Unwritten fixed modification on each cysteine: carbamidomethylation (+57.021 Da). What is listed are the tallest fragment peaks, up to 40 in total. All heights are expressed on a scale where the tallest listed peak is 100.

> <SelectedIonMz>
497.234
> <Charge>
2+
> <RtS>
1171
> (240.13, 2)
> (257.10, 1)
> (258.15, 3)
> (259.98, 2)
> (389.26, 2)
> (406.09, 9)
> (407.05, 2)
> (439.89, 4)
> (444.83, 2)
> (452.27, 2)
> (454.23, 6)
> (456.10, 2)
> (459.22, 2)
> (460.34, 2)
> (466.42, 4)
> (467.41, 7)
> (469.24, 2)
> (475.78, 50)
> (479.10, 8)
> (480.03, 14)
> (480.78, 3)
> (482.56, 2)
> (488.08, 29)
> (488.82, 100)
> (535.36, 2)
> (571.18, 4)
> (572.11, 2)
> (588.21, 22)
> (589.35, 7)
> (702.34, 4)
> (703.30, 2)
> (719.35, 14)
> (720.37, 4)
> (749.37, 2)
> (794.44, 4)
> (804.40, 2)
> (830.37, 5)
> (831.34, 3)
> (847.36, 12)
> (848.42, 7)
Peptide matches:
1. [+43.0058]-RGMAEMQK: fairly confident
Theoretical neutral mass: 992.4532 Da
Intensity explained: 36%
Protein's organism: Bacillus subtilis
Precursor neutral mass: 992.453 Da
Residues whose order the peaks leave open: G2-A4
Ion assignments: b2-NH3 (240.13), y2-NH3 (258.15), y3 (406.09), y3 isotope (407.05), b4 (459.22), precursor-H2O 2+ (488.08), b5-NH3 (571.18), b5-NH3 isotope (572.11), b5 (588.21), b6-NH3 (702.34), b6-NH3 isotope (703.30), b6 (719.35), y7 (794.44), b7-NH3 (830.37), b7-NH3 isotope (831.34), b7 (847.36), b7 isotope (848.42)

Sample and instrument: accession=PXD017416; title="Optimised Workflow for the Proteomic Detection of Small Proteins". Origin (species): Bacillus subtilis subsp. subtilis str. 168. Sample conditions: strain: 168 trp+; material: cells; extract: Lys-C digest; method: LTQ Orbitrap Elite, CID. The experiment used CID for fragmentation. Low-resolution MS/MS; allow 0.5 m/z on fragment masses.